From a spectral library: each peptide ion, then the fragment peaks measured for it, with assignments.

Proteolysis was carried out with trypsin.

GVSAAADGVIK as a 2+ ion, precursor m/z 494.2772
110.07 14
120.08 8
129.10 100 a2
130.09 17 y1-NH3
131.08 18 internal SA-CO
136.08 14
143.08 2 internal AA
143.12 2
147.11 33 y1
157.10 22 b2
157.13 2
159.08 16 internal SA
171.11 2
175.12 9
185.09 3
187.14 11
199.11 3
207.11 2
215.14 4
215.16 23
223.15 3
226.12 13 b3-H2O
229.60 2
230.11 3 internal SAA
235.11 2
235.12 11
242.19 3 y2-H2O
244.13 9 b3
251.15 7
258.14 3 internal VSA
260.20 24 y2
269.16 4
272.17 3
297.16 8 b4-H2O
303.21 2
310.18 2
315.13 2 internal AADG
315.17 3 b4
343.16 2 internal ADGV
386.20 3 b5
414.20 6
416.29 16 y4
444.75 6
455.19 2
457.24 2 b6
527.29 2
531.31 8 y5
544.27 2 a7
554.25 3 b7-H2O
572.27 3 b7
602.35 24 y6
615.31 18
673.39 38 y7
688.36 3
728.39 22
744.42 12 y8
774.38 2
803.43 2
813.48 8
831.46 34 y9
841.47 8
Confidence: confident